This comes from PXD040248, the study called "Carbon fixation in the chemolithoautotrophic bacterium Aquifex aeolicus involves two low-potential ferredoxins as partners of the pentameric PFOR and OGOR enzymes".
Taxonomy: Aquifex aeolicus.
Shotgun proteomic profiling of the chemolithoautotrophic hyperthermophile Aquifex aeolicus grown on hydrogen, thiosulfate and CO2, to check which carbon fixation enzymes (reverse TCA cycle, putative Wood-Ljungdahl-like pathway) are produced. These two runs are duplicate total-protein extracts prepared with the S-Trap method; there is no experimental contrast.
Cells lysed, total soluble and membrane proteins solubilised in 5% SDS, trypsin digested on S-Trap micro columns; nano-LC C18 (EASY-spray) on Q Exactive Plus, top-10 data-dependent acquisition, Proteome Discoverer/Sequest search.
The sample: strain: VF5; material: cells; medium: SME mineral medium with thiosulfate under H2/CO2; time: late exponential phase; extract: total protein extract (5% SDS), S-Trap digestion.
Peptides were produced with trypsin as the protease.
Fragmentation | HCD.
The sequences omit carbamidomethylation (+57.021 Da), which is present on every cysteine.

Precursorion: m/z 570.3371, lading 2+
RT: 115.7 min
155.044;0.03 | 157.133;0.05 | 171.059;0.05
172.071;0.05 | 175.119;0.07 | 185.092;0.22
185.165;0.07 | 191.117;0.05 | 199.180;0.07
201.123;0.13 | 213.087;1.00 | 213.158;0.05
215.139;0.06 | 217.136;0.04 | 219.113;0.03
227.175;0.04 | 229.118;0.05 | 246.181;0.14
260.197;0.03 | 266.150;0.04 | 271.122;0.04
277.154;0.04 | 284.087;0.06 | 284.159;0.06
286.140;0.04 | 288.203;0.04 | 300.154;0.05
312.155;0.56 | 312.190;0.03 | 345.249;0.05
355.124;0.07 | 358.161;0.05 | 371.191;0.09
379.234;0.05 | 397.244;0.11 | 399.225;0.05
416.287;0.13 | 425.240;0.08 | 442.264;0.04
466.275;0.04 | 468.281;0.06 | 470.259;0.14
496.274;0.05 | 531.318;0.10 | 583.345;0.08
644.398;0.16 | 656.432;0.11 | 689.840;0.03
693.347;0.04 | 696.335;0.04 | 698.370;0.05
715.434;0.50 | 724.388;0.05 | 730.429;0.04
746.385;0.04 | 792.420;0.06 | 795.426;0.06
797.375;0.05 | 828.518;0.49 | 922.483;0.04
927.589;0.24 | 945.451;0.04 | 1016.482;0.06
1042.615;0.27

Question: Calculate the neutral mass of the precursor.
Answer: It comes to 1138.660 Da, via (m/z − 1.00728) × 2.

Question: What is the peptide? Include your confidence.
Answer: PDVLALDAVVK
Confidence: very strong
Also possible: none found

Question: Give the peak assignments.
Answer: 185.092 is a2, 185.165 is internal VL-CO, 201.123 is internal LD-CO, 213.087 is b2, 213.158 is internal VL, 229.118 is internal LD, 246.181 is y2, 284.159 is a3, 286.140 is internal DAV, 300.154 is internal ALD, 312.155 is b3, 345.249 is y3, 371.191 is internal ALDA, 397.244 is a4, 399.225 is internal DVLA, 416.287 is y4, 425.240 is b4, 468.281 is a5, 496.274 is b5, 531.318 is y5, 644.398 is y6, 715.434 is y7, 724.388 is b7, 795.426 is b8, 828.518 is y8, 927.589 is y9, 1042.615 is y10

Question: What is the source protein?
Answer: Succinyl-CoA ligase beta subunit (sucC1, O67330), residues 203 to 213.